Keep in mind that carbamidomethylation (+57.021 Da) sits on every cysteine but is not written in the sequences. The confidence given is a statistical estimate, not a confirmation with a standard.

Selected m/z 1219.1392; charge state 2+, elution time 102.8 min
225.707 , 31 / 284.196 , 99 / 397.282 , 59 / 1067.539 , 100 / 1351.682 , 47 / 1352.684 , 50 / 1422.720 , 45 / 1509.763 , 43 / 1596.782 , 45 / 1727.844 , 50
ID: GLLLLAEMSSAGNLATGDYTAAAVK, 0.90
Modified residues: none | Precursor mass error: +2.8 ppm | Share of listed intensity explained: 95% | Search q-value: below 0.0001 | Neutral mass: 2436.264 Da | Order not shown by the fragments: G1-L3, L5-E7, G12-L14, A15-K25
Marked peaks:
225.707 , 31 ? / 284.196 , 99 b3 / 397.282 , 59 b4 / 1067.539 , 100 y11 / 1351.682 , 47 y14 / 1352.684 , 50 y14+i / 1422.720 , 45 y15 / 1509.763 , 43 y16 / 1596.782 , 45 y17 / 1727.844 , 50 y18

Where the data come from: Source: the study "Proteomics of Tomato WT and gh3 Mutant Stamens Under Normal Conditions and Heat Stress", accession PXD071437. Sample from Solanum lycopersicum. Experimental condition: strain: Micro-Tom; material: stamens from 10 mm floral buds. Proteolysis was carried out with trypsin. Recorded on Q Exactive.